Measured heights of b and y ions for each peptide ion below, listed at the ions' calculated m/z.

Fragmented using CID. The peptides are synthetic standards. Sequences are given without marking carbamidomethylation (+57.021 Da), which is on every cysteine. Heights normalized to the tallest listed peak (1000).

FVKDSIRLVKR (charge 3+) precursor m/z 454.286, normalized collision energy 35
- 1058.636 (6) b9+
- 959.567 (1) b8+
- 871.584 (1) y7+
- 846.483 (1) b7+
- 784.552 (1) y6+
- 690.382 (1) b6+
- 671.468 (1) y5+
- 607.391 (203) y10++
- 593.869 (108) b10++
- 577.298 (5) b5+
- 557.856 (1000) y9++
- 529.821 (16) b9++
- 515.366 (23) y4+
- 493.809 (247) y8++
- 490.266 (53) b4+
- 480.287 (5) b8++
- 436.295 (258) y7++
- 423.745 (24) b7++
- 402.282 (7) y3+
- 392.779 (9) y6++
- 375.239 (9) b3+
- 345.695 (2) b6++
- 336.237 (4) y5++
- 303.214 (4) y2+
- 289.153 (1) b5++
- 258.187 (2) y4++
- 247.144 (51) b2+
- 188.123 (2) b3++
- 175.119 (67) y1+
- 152.111 (1) y2++

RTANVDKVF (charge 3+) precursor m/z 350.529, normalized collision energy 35
- 785.426 (1) b7+
- 721.388 (1) y6+
- 607.345 (91) y5+
- 542.305 (29) b5+
- 508.277 (652) y4+
- 447.240 (6) y8++
- 443.236 (1000) b4+
- 396.716 (13) y7++
- 393.250 (210) y3+
- 393.217 (210) b7++
- 361.198 (29) y6++
- 329.193 (333) b3+
- 329.169 (333) b6++
- 304.176 (226) y5++
- 271.656 (257) b5++
- 265.155 (18) y2+
- 258.156 (101) b2+
- 254.642 (47) y4++
- 222.122 (99) b4++
- 197.128 (1) y3++
- 166.086 (246) y1+
- 165.100 (7) b3++

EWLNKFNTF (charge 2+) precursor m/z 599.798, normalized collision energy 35
- 1069.547 (11) y8+
- 1033.510 (117) b8+
- 932.462 (205) b7+
- 883.467 (584) y7+
- 818.420 (84) b6+
- 770.383 (1000) y6+
- 671.351 (86) b5+
- 656.340 (447) y5+
- 543.256 (127) b4+
- 535.277 (72) y8++
- 528.245 (327) y4+
- 517.259 (918) b8++
- 466.735 (14) b7++
- 442.237 (401) y7++
- 429.213 (109) b3+
- 381.177 (171) y3+
- 336.179 (12) b5++
- 316.129 (186) b2+
- 267.134 (521) y2+
- 166.086 (1) y1+

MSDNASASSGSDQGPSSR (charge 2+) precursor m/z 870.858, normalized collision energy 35
- 1609.668 (3) y17+
- 1566.597 (20) b17+
- 1522.636 (6) y16+
- 1479.565 (23) b16+
- 1407.609 (27) y15+
- 1392.533 (8) b15+
- 1295.480 (90) b14+
- 1293.567 (113) y14+
- 1238.459 (123) b13+
- 1222.529 (687) y13+
- 1135.497 (433) y12+
- 1110.400 (202) b12+
- 1064.460 (1000) y11+
- 995.373 (35) b11+
- 977.428 (605) y10+
- 908.341 (22) b10+
- 890.396 (526) y9+
- 851.320 (64) b9+
- 833.375 (238) y8+
- 805.338 (41) y17++
- 764.288 (84) b8+
- 761.822 (61) y16++
- 746.343 (230) y7+
- 704.308 (38) y15++
- 677.256 (142) b7+
- 647.287 (13) y14++
- 631.316 (337) y6+
- 611.768 (9) y13++
- 606.219 (64) b6+
- 568.252 (1) y12++
- 532.734 (1) y11++
- 519.187 (136) b5+
- 503.257 (445) y5+
- 448.150 (42) b4+
- 446.236 (178) y4+
- 445.702 (1) y9++
- 349.183 (6) y3+
- 334.107 (12) b3+
- 262.151 (18) y2+

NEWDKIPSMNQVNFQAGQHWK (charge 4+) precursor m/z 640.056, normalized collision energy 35
- 1342.665 (1) y11+
- 1222.084 (1) y20++
- 1215.546 (3) b10+
- 1214.607 (4) y10+
- 1115.538 (22) y9+
- 1113.013 (2) b19++
- 1101.503 (11) b9+
- 1001.495 (13) y8+
- 980.455 (34) b17++
- 970.463 (25) b8+
- 951.944 (17) b16++
- 916.425 (18) b15++
- 886.420 (691) y15++
- 883.431 (57) b7+
- 854.427 (71) y7+
- 852.396 (57) b14++
- 837.894 (159) y14++
- 794.378 (110) y13++
- 786.378 (289) b6+
- 742.345 (28) b19+++
- 728.858 (170) y12++
- 726.368 (92) y6+
- 721.840 (59) b12++
- 673.294 (148) b5+
- 672.306 (222) b11++
- 655.331 (68) y5+
- 628.977 (324) y16+++
- 608.277 (339) b10++
- 607.807 (339) y10++
- 598.310 (71) y4+
- 591.283 (1000) y15+++
- 558.932 (110) y14+++
- 558.273 (125) y9++
- 551.255 (68) b9++
- 545.199 (65) b4+
- 529.921 (68) y13+++
- 501.251 (29) y8++
- 486.241 (103) y12+++
- 485.735 (38) b8++
- 470.251 (44) y3+
- 448.227 (27) y11+++
- 442.219 (50) b7++
- 430.172 (125) b3+
- 427.717 (34) y7++
- 405.540 (9) y10+++
- 393.693 (49) b6++
- 372.518 (10) y9+++
- 363.688 (15) y6++
- 337.151 (11) b5++
- 334.503 (7) y8+++
- 333.192 (24) y2+
- 328.169 (12) y5++
- 285.480 (16) y7+++
- 244.093 (187) b2+
- 219.115 (11) y5+++
- 200.108 (4) y4+++

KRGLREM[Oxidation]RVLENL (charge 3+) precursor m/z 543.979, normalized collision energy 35
- 1345.726 (9) y11+
- 890.476 (222) y7+
- 887.488 (13) b7+
- 751.417 (110) y12++
- 749.917 (87) b12++
- 743.441 (173) y6+
- 740.453 (28) b6+
- 692.896 (94) b11++
- 673.366 (628) y11++
- 644.856 (87) y10++
- 628.374 (57) b10++
- 611.410 (192) b5+
- 588.314 (229) y9++
- 587.340 (66) y5+
- 571.832 (58) b9++
- 522.298 (1000) b8++
- 510.263 (17) y8++
- 488.271 (259) y4+
- 455.309 (65) b4+
- 445.742 (54) y7++
- 444.248 (42) b7++
- 375.187 (41) y3+
- 372.224 (85) y6++
- 370.730 (602) b6++
- 342.225 (96) b3+
- 306.209 (325) b5++
- 285.203 (169) b2+
- 246.145 (127) y2+
- 228.158 (64) b4++

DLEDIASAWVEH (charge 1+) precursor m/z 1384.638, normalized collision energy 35
- 1269.611 (628) y11+
- 1229.568 (383) b11+
- 1156.527 (119) y10+
- 1100.526 (660) b10+
- 1027.484 (320) y9+
- 1001.457 (1000) b9+
- 912.457 (646) y8+
- 815.378 (344) b8+
- 799.373 (382) y7+
- 744.341 (125) b7+
- 728.336 (385) y6+
- 657.309 (192) b6+
- 641.304 (272) y5+
- 586.272 (95) b5+
- 570.267 (518) y4+
- 473.188 (86) b4+

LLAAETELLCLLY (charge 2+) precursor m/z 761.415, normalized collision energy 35
- 1408.739 (36) y12+
- 1340.749 (84) b12+
- 1227.665 (1000) b11+
- 1224.618 (52) y10+
- 1114.581 (345) b10+
- 1024.538 (242) y8+
- 954.551 (989) b9+
- 923.491 (943) y7+
- 841.467 (176) b8+
- 794.448 (114) y6+
- 728.383 (340) b7+
- 681.364 (541) y5+
- 599.340 (320) b6+
- 568.280 (817) y4+
- 498.292 (330) b5+
- 408.249 (47) y3+
- 369.250 (100) b4+
- 298.213 (83) b3+
- 295.165 (239) y2+
- 227.175 (191) b2+

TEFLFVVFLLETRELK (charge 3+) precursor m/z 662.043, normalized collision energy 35
- 1338.734 (1) b11+
- 1247.736 (1) y10+
- 1209.692 (2) b10+
- 1148.667 (2) y9+
- 1096.608 (2) b9+
- 1001.599 (2) y8+
- 983.524 (2) b8+
- 942.037 (64) y15++
- 919.509 (3) b15++
- 888.515 (3) y7+
- 877.516 (1000) y14++
- 836.455 (4) b7+
- 803.982 (349) y13++
- 775.431 (4) y6+
- 747.440 (324) y12++
- 737.387 (6) b6+
- 673.906 (57) y11++
- 646.388 (4) y5+
- 638.318 (10) b5+
- 574.837 (9) y9++
- 545.341 (4) y4+
- 501.303 (5) y8++
- 491.250 (20) b4+
- 389.239 (2) y3+
- 388.219 (3) y6++
- 378.166 (49) b3+
- 323.698 (1) y5++
- 273.174 (1) y4++
- 260.197 (9) y2+
- 231.098 (127) b2+
- 195.123 (1) y3++

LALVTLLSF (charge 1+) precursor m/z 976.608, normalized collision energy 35
- 863.524 (22) y8+
- 811.529 (627) b8+
- 792.487 (57) y7+
- 724.497 (1000) b7+
- 679.403 (126) y6+
- 611.413 (702) b6+
- 580.334 (85) y5+
- 498.329 (117) b5+
- 479.286 (22) y4+
- 397.281 (22) b4+
- 366.202 (20) y3+
- 298.213 (16) b3+

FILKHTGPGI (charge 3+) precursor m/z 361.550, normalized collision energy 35
- 822.483 (5) y8+
- 797.467 (1) b7+
- 709.399 (10) y7+
- 639.398 (1) b5+
- 581.304 (40) y6+
- 502.339 (109) b4+
- 476.274 (582) b9++
- 468.287 (78) y9++
- 447.763 (20) b8++
- 444.245 (7) y5+
- 411.745 (143) y8++
- 399.237 (5) b7++
- 374.244 (7) b3+
- 355.203 (1000) y7++
- 343.198 (48) y4+
- 320.202 (10) b5++
- 291.156 (238) y6++
- 286.176 (4) y3+
- 261.160 (48) b2+
- 189.123 (8) y2+
- 132.102 (54) y1+

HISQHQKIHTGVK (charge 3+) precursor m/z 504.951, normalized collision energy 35
- 972.537 (10) b8+
- 910.547 (31) y8+
- 859.453 (26) b7+
- 782.488 (128) y7+
- 731.358 (47) b6+
- 688.394 (666) y12++
- 683.871 (383) b12++
- 654.393 (228) y6+
- 634.336 (95) b11++
- 631.852 (1000) y11++
- 605.826 (106) b10++
- 603.300 (179) b5+
- 588.336 (23) y10++
- 555.302 (111) b9++
- 541.309 (102) y5+
- 486.772 (862) b8++
- 466.241 (90) b4+
- 455.777 (186) y8++
- 430.230 (122) b7++
- 404.250 (102) y4+
- 366.183 (170) b6++
- 338.182 (5) b3+
- 303.203 (57) y3+
- 302.154 (105) b5++
- 271.158 (12) y5++
- 251.150 (234) b2+
- 246.181 (26) y2+
- 147.113 (24) y1+